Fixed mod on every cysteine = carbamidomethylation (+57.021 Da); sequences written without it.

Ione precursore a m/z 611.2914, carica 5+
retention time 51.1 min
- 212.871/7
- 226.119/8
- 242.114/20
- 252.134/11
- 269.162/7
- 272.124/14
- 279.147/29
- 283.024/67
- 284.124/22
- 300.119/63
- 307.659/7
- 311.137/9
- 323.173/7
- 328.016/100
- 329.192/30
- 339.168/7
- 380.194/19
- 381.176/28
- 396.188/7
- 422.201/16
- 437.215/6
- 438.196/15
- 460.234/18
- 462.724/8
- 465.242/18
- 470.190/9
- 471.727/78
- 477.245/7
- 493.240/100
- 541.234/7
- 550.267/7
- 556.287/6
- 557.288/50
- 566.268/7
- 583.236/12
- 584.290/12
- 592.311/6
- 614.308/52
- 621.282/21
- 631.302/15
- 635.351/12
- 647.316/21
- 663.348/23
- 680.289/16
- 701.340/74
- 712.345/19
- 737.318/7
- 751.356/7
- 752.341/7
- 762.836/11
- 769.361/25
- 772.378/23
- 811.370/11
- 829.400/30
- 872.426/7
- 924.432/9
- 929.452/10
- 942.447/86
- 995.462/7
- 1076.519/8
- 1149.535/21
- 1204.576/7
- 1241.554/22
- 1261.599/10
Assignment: GLP[+15.9949]GPPGAPGPQGFQGPPGEP[+15.9949]GEP[+15.9949]GASGPMGPR
Confidence: unlikely
Other candidates: GLPGPP[+15.9949]GAPGPQGFQGPPGEP[+15.9949]GEP[+15.9949]GASGPMGPR - unlikely
Same sequence; the site is what is uncertain.
Annotated peaks (top candidate): 226.119 int. PQ; 242.114 int. P[+15.9949]GA; 252.134 int. GPP; 279.147 y5++; 284.124 int. PGE; 300.119 int. GEP[+15.9949]; 307.659 y6++; 323.173 b4-H2O+; 329.192 y3+; 380.194 int. PGPQ; 381.176 int. PPGE; 422.201 int. P[+15.9949]GPPG; 437.215 int. PGPQG; 460.234 y4+; 462.724 y10-H2O++; 470.190 int. P[+15.9949]GEP[+15.9949]G; 471.727 y10++; 477.245 int. PPGAPG; 493.240 int. P[+15.9949]GPPGA; 557.288 y5+; 583.236 int. PGEP[+15.9949]GE; 592.311 b7+; 614.308 y6+; 621.282 y13++; 635.351 a8+; 663.348 b8+; 701.340 y7+; 762.836 y16++; 772.378 y8+; 811.370 y17++; 829.400 y9+; 924.432 y10-H2O+; 942.447 y10+; 1241.554 y13+

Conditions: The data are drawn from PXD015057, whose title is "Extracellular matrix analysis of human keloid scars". Species sampled: Homo sapiens. De-epithelialized dermis sequentially extracted with 0.5 M NaCl, 0.08% SDS (not analysed) and 4 M GuHCl; deglycosylation in O18-water, reduction, alkylation, acetone precipitation, trypsin digestion, C18 cleanup; nanoLC Q Exactive Plus DDA top-15, label-free. Experimental condition: material: dermis (de-epithelialized skin); extract: 4 M guanidine hydrochloride (integral ECM fraction). Enzyme used for proteolysis: trypsin.